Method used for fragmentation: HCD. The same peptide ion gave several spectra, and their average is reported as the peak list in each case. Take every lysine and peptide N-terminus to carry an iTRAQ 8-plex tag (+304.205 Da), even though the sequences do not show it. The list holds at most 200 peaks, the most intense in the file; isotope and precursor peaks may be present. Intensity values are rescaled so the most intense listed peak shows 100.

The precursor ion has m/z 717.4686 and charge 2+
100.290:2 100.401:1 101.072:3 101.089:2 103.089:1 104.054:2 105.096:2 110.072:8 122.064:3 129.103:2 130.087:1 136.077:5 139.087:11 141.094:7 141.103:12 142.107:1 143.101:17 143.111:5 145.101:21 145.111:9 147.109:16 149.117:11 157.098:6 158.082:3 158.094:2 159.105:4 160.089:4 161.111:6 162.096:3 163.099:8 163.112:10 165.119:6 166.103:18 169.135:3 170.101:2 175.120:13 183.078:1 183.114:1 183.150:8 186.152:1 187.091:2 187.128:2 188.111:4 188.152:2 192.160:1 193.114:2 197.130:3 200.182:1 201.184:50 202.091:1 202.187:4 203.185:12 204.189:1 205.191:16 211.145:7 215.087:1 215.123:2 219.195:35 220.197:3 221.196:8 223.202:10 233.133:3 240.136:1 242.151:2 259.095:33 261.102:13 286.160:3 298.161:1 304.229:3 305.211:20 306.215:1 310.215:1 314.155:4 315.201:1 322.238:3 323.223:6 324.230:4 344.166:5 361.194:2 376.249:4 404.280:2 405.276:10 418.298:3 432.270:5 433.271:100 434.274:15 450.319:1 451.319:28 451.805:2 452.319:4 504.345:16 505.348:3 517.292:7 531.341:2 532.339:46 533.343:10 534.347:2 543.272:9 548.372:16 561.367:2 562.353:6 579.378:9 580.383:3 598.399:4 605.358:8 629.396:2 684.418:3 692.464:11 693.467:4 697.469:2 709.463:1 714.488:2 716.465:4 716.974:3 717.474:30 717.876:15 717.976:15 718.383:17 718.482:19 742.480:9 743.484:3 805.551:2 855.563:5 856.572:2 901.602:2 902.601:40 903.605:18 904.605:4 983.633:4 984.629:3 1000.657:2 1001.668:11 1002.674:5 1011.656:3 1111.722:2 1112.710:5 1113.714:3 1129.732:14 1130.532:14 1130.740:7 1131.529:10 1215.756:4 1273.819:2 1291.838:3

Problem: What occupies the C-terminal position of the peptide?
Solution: It is lysine (K).

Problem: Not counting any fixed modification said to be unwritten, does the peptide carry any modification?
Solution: No.

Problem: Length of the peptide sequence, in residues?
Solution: 7 amino acid residues.

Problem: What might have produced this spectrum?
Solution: {"QVPILQK": "99%"}

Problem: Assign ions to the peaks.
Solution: 101.072 (Q immonium); 305.211 (tag ion); 306.215 (tag ion iso1); 310.215 (internal VPI); 324.230 (internal PIL); 405.276 (a1); 433.271 (b1); 434.274 (b1 iso1); 451.319 (y1); 451.805 (y5²⁺); 452.319 (y1 iso1); 504.345 (a2); 505.348 (a2 iso1); 532.339 (b2); 533.343 (b2 iso1); 534.347 (b2 iso2); 561.367 (y2-H2O); 562.353 (y2-NH3); 579.378 (y2); 580.383 (y2 iso1); 629.396 (b3); 692.464 (y3); 693.467 (y3 iso1); 714.488 (a4); 717.474 (precursor²⁺); 717.976 (precursor²⁺ iso1); 718.482 (precursor²⁺ iso2); 742.480 (b4); 743.484 (b4 iso1); 805.551 (y4); 855.563 (b5); 856.572 (b5 iso1); 902.601 (y5); 903.605 (y5 iso1); 904.605 (y5 iso2); 983.633 (b6); 984.629 (b6 iso1); 1001.668 (y6); 1002.674 (y6 iso1)

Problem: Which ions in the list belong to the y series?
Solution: y1, y2, y3, y4, y5 and y6.

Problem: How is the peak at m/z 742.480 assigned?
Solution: m/z 742.480 is identified as b4, representing the first 4 residues (QVPI), charge 1+.